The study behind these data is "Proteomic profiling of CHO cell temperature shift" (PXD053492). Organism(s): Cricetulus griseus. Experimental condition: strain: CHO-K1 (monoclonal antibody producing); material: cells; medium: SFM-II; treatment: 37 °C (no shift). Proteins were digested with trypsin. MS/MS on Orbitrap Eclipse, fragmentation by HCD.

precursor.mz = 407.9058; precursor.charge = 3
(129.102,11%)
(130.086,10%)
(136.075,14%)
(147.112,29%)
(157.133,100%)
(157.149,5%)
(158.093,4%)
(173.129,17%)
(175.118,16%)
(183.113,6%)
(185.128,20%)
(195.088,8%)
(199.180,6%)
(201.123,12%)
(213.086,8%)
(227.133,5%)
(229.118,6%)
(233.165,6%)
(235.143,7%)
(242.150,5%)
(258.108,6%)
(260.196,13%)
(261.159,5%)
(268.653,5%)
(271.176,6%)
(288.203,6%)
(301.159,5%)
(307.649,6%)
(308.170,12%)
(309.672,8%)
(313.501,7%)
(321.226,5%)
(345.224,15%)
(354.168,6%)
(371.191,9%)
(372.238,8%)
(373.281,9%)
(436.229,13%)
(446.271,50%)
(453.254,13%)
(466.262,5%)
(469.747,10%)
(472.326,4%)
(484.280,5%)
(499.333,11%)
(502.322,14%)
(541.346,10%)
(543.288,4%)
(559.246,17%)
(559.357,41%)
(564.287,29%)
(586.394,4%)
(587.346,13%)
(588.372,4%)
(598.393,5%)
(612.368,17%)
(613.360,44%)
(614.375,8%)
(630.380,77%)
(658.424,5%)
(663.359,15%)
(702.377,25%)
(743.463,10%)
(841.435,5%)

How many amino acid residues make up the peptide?
11 residues in total.

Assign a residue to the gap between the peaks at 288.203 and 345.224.
The residue mass of glycine (G) is 57.021, which matches the gap of 57.021.

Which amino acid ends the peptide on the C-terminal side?
Arginine (R)

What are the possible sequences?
{"GHLQQVLTGLR": "99%"}

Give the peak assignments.
y1-17 (158.093) | y1 (175.118) | b2 (195.088) | y2-17 (271.176) | y2 (288.203) | b3 (308.170) | y3 (345.224) | b4 (436.229) | y4 (446.271) | y5-18 (541.346) | y5 (559.357) | b5 (564.287) | y6 (658.424) | b6 (663.359)